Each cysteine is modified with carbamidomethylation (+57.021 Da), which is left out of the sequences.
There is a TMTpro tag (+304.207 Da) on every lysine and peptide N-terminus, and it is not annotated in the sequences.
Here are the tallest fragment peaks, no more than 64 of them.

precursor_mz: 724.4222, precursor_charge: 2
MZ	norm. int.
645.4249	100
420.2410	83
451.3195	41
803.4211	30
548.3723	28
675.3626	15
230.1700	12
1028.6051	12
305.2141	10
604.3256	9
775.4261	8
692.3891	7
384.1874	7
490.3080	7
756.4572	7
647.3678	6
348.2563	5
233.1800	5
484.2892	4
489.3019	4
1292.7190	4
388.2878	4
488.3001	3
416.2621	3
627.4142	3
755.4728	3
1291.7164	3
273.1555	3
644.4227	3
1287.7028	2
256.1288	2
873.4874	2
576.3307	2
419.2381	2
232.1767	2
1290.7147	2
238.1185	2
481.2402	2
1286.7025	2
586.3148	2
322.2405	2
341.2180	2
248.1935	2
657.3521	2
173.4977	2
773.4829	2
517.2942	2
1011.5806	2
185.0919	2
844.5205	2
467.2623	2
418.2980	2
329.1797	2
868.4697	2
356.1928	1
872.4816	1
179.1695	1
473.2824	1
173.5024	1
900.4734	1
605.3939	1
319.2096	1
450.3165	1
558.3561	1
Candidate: DPSAQPPK (prob. 0.99)
PTMs: only the fixed ones
Calculated mass: 1446.8328 Da
Intensity explained: 80%
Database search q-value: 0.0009
Measured neutral mass: 1446.830 Da
Residues whose order the peaks leave open: none
Annotated peaks: internal-PS 185.0919; internal-PSA-H2O 238.1185; internal-PSA 256.1288; whole tag 305.2141; internal-PSAQ 384.1874; b1 420.2410; y1 451.3195; internal-PSAQP 481.2402; a2 489.3019; b2 517.2942; y2 548.3723; a3 576.3307; b3-H2O 586.3148; b3 604.3256; y3-H2O 627.4142; y3 645.4249; a4 647.3678; b4-H2O 657.3521; b4 675.3626; y4-H2O 755.4728; y4-NH3 756.4572; y4 773.4829; a5 775.4261; b5 803.4211; y5 844.5205; a6 872.4816; b6 900.4734; y7-NH3 1011.5806; y7 1028.6051

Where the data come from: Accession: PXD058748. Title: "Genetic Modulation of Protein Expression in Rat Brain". Sample species: Rattus norvegicus. Sample details: material: whole brain. Enzymatic digestion was performed using trypsin. Which instrument and fragmentation? Orbitrap Fusion and HCD.